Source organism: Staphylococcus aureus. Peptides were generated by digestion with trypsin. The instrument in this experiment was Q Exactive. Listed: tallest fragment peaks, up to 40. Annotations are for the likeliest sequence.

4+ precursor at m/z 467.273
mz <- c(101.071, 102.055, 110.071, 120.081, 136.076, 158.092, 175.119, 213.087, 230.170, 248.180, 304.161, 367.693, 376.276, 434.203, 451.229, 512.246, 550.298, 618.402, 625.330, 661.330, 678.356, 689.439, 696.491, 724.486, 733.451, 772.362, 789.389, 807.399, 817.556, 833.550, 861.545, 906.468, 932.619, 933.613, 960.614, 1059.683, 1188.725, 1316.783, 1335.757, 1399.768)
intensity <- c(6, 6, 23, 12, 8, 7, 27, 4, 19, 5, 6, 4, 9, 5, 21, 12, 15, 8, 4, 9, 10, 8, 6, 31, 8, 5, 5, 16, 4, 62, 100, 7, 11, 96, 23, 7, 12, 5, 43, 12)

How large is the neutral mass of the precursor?
Multiplying (m/z − 1.00728) by 4 gives a neutral mass of 1865.063 Da.

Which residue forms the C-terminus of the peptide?
R, that is, arginine.

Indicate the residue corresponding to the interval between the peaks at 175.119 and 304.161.
With a residue mass of 129.043, glutamate (E) matches the gap of 129.042.

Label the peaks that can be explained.
175.119,y1 +R
304.161,y2 +E
451.229,y3 +F
550.298,y4 +V
678.356,y5 +Q
807.399,y6 +E
906.468,y7 +V
724.486,b2 +(+229.16)-HK(+229.16)
861.545,b3 +H
960.614,b4 +V
1059.683,b5 +V
1188.725,b6 +E
1316.783,b7 +Q
158.092,y1-NH3
434.203,y3-NH3
661.330,y5-NH3
789.389,y6-H2O
696.491,a2
833.550,a3
932.619,a4
101.071,imm. Q
102.055,imm. E
110.071,imm. H
120.081,imm. F
230.170,whole tag

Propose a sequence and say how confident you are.
- (+229.16)-HK(+229.16)HVVEQVFER (0.99)